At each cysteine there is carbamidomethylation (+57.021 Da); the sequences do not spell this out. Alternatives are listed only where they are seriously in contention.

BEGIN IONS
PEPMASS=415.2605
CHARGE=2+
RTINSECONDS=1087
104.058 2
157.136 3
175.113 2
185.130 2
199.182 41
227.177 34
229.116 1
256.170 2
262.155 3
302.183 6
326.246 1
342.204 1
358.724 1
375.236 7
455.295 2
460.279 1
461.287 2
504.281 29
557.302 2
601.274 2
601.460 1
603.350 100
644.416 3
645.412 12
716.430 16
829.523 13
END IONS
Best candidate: LLVELSR
Probability correct: 0.98
PTMs: none; Mass error: -0.5 ppm; Backbone bonds with an ion: 5 of 6; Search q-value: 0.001; Measured neutral mass: 828.506 Da
Ions assigned: 603.350 is y5, 199.182 is a2, 227.177 is b2, 504.281 is y4, 716.430 is y6, 829.523 is parent, 375.236 is y3, 302.183 is y5++, 262.155 is y2, 455.295 is b4, 326.246 is b3, 342.204 is int(LVE), 358.724 is y6++

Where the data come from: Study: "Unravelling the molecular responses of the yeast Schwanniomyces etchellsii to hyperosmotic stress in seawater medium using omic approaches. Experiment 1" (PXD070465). Conditions of this sample: organism: Schwanniomyces etchellsii; strain: CECT 11406; material: yeast cells. Enzyme used for proteolysis: trypsin. The peptides were measured on TripleTOF 6600+.